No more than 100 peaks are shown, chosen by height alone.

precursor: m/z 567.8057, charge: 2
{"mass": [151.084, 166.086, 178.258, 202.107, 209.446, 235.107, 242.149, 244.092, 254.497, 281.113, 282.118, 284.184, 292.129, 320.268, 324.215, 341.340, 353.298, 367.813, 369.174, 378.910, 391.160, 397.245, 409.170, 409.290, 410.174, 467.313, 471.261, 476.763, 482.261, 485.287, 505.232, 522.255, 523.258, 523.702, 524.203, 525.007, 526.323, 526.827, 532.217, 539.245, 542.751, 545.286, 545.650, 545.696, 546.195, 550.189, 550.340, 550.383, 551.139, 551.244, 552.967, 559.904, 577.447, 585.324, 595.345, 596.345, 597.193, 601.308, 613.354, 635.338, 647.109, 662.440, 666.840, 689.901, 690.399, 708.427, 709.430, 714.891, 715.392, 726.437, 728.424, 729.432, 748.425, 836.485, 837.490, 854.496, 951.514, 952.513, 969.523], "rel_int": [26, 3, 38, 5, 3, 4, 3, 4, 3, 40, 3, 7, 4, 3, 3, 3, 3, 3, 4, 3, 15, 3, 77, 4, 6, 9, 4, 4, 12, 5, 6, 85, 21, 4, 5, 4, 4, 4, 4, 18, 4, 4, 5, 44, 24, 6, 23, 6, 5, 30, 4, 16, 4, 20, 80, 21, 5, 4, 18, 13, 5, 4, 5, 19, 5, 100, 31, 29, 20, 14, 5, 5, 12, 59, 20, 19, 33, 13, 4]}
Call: EEKLIIQDF
Match confidence: 0.99
Lower-ranked matches: none
Elemental formula: C52H83N11O17
Intensity explained: 60%
Bond coverage: 6 of 8
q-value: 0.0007
From protein: Receptor-type tyrosine-protein phosphatase zeta (PTPRZ1, P23471)
Residues: 2162-2170
Taxon: Homo sapiens
Order not fixed by the main ion series: E1-K3
Annotated peaks: b6-H2O at 708.427; y4 at 522.255; b5-H2O at 595.345; y3 at 409.170; b7-H2O at 836.485; y2 at 281.113; b8-H2O at 951.514; b6-H2O+i at 709.430; b5-H2O+i at 596.345; y4+i at 523.258; b7-H2O+i at 837.490; b7 at 854.496; b5 at 613.354; y3-H2O at 391.160; b6 at 726.437; y5 at 635.338; b8-H2O+i at 952.513; y6 at 748.425; b4-H2O at 482.261; y4-NH3 at 505.232; y3+i at 410.174; internal QD at 244.092; b3-H2O at 369.174; b8 at 969.523; internal IQ at 242.149; y2+i at 282.118; y1 at 166.086

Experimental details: Species of origin: Homo sapiens. Experimental condition: material: brain tumor tissue; clinical group: medulloblastoma; extract: HLA class I immunoprecipitation (W6/32). The peptides went into the measurement without being digested by a protease. Acquisition details: instrument Orbitrap Fusion Lumos, fragmentation CID.